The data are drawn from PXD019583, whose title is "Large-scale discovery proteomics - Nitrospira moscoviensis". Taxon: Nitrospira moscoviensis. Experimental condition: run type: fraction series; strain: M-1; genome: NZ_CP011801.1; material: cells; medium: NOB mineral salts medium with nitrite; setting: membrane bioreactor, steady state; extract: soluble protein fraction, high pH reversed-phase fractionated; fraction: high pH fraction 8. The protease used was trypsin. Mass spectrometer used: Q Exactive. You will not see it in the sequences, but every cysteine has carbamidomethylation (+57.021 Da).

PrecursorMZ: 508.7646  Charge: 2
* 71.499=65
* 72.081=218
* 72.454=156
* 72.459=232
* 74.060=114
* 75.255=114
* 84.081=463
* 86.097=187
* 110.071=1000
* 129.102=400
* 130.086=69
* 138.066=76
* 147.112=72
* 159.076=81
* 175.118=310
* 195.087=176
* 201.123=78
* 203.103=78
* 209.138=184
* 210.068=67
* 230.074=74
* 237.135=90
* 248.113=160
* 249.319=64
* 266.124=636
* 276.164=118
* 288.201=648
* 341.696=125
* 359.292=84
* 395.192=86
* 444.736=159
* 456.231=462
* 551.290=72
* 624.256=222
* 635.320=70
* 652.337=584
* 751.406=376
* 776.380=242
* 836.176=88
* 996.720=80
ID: AGHVTYNVR
Estimated confidence: very high, 99%
Other candidates: none
Modifications: none | Calculated monoisotopic mass: 1015.5199 Da | Error: -5.2 ppm | Explained intensity: 48% | Bond coverage: 5 of 8 | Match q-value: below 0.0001 | Neutral mass: 1015.515 Da | Residues whose order the peaks leave open: A1-G2, Y6-V8
Peak identities:
m/z 110.071: imm H
m/z 266.124: b3
m/z 652.337: y5
m/z 751.406: y6
m/z 175.118: y1
m/z 72.081: imm V
m/z 209.138: int(HV-CO)
m/z 195.087: int(GH)
m/z 248.113: b3-H2O
m/z 444.736: y7++
m/z 74.060: imm T
m/z 237.135: int(HV)
m/z 201.123: int(VT)
m/z 551.290: y4